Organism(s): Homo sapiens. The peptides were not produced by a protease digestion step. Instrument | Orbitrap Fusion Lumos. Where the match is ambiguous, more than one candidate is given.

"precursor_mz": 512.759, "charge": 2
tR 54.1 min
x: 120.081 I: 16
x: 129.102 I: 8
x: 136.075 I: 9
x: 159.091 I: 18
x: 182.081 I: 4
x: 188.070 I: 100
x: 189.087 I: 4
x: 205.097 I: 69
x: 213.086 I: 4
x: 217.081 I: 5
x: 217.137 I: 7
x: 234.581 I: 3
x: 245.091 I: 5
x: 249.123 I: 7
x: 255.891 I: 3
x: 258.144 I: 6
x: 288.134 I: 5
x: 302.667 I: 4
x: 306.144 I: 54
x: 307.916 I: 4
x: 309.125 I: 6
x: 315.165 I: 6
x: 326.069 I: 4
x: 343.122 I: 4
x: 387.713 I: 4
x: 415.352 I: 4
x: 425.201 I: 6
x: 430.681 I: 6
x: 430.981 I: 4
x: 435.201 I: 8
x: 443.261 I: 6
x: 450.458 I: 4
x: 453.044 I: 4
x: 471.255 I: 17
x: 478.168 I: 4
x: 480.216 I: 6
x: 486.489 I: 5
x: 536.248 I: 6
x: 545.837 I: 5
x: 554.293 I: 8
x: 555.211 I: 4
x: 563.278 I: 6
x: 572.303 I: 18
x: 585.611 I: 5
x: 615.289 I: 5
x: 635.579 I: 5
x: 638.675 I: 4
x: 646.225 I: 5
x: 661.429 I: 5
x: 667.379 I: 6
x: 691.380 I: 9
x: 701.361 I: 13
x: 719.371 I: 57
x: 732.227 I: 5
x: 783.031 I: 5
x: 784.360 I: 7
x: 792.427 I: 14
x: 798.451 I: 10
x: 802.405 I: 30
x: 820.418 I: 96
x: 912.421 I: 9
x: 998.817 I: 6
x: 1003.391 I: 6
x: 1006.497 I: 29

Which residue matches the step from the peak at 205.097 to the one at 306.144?
Between the peaks lies a gap of 101.047, matching threonine (T), for which the residue mass is 101.048.

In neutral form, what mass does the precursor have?
1023.503 Da, found by subtracting 1.00728 from the m/z and multiplying the difference by 2.

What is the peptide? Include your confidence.
KEGGVTFTW
Posterior probability: 0.99

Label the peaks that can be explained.
205.10 (y1 +W), 306.14 (y2 +T), 258.14 (b2 +KE), 315.17 (b3 +G), 471.26 (b5 +GV), 572.30 (b6 +T), 719.37 (b7 +F), 820.42 (b8 +T), 288.13 (y2-H2O), 435.20 (y3-H2O), 536.25 (y4-H2O), 554.29 (b6-H2O), 701.36 (b7-H2O), 802.41 (b8-H2O), 443.26 (a5), 691.38 (a7), 792.43 (a8), 249.12 (internal TF), 120.08 (imm(F)), 159.09 (imm(W))

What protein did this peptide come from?
Signal transducer and activator of transcription 3 (STAT3, P40763), residues 615 to 623.

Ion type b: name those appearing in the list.
b2, b3, b5, b6, b7 and b8.

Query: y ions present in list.
y1 and y2.